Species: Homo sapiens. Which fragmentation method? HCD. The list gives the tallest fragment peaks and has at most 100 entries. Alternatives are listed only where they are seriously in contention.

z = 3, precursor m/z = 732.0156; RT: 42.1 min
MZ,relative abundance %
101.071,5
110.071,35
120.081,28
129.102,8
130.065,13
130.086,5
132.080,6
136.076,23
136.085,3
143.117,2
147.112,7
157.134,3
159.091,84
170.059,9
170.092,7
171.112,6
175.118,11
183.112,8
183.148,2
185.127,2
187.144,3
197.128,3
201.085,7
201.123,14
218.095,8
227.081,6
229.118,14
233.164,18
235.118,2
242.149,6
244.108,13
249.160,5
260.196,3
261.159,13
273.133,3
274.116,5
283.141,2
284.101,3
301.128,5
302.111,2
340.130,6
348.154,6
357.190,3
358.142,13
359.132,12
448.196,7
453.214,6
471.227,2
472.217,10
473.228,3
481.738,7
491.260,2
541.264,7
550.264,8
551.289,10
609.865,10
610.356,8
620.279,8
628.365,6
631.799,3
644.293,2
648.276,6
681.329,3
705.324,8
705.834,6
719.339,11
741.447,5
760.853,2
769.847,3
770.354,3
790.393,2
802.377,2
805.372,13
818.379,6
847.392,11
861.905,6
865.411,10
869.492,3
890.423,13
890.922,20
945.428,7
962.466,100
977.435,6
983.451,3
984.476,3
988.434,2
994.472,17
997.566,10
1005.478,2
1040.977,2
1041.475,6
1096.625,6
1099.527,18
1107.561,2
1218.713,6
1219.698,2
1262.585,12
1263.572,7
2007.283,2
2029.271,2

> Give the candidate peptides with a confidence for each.
#1 IDWGLAEFYHPGQEYNVR: 0.99

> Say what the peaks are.
ion	m/z
Q immonium	101.071
H immonium	110.071
F immonium	120.081
Y immonium	136.076
internal GL-CO	143.117
internal LA-CO	157.134
W immonium	159.091
internal GL	171.112
y_1	175.118
internal LA	185.127
internal AE	201.085
a_2	201.123
b_2	229.118
internal HP	235.118
internal GLA	242.149
internal WG	244.108
internal YH-CO	273.133
internal DW-CO	274.116
internal PGQ	283.141
internal YH	301.128
internal DW	302.111
internal AEF	348.154
internal WGL	357.190
internal DWG	359.132
internal FYH	448.196
b_4	472.217
y_8-NH3^2	473.228
y_8^2	481.738
y_9-H2O^2	541.264
y_9^2	550.264
y_4	551.289
y_10^2	631.799
y_11^2	705.324
y_12-H2O^2	760.853
y_12^2	769.847
y_12^2 M+1	770.354
y_6-H2O	790.393
y_13^2	805.372
y_7-H2O	847.392
y_14^2	861.905
y_7	865.411
y_15^2	890.423
y_15^2 M+1	890.922
y_8-NH3	945.428
y_8	962.466
y_16^2	983.451
y_17^2	1040.977
y_9	1099.527
y_10	1262.585

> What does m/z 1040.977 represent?
Peak m/z 1040.977 -> y_17^2: the last 17 residues (DWGLAEFYHPGQEYNVR), charge 2+.